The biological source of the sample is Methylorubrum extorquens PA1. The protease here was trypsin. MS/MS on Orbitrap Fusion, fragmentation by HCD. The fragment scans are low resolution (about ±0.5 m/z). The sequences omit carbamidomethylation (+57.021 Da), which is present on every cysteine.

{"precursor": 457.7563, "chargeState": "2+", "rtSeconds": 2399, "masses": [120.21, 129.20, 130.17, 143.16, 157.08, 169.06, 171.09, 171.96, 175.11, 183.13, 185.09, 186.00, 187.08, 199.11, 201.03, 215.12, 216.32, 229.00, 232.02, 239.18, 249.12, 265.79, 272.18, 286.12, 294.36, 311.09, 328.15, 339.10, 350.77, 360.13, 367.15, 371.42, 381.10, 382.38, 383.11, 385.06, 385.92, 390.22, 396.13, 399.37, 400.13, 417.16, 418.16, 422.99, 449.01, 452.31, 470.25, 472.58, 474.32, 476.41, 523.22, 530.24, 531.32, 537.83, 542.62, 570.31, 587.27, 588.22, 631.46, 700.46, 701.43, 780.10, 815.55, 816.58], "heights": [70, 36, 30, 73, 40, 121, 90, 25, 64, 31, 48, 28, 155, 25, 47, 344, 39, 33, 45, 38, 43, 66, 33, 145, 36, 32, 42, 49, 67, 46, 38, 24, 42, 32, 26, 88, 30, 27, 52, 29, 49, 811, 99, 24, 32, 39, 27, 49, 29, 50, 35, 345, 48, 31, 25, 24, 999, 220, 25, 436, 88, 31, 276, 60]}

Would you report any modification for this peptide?
None to report.

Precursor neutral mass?
Using (m/z − 1.00728) × 2, the mass is 913.498 Da.

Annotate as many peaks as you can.
175.11  y1 +R
232.02  y2 +G
360.13  y3 +Q
417.16  y4 +G
530.24  y5 +L
587.27  y6 +G
700.46  y7 +L
815.55  y8 +D
215.12  b2 +VD
328.15  b3 +L
385.06  b4 +G
157.08  y1-18
400.13  y4-17
570.31  y6-17
367.15  b4-18
187.08  a2
470.25  a5
385.92  b4+i
418.16  y4+i
531.32  y5+i
588.22  y6+i
701.43  y7+i
816.58  y8+i

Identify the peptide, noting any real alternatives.
1. VDLGLGQGR (prob. 99%)

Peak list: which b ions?
b2, b3 and b4.

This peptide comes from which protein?
Arginine biosynthesis bifunctional protein ArgJ (argJ, A0AAX3WFL6), residues 385 to 393.

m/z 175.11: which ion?
Identity of m/z 175.11: y1 - the last residue (R), charge 1+.

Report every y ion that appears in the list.
y1, y2, y3, y4, y5, y6, y7 and y8.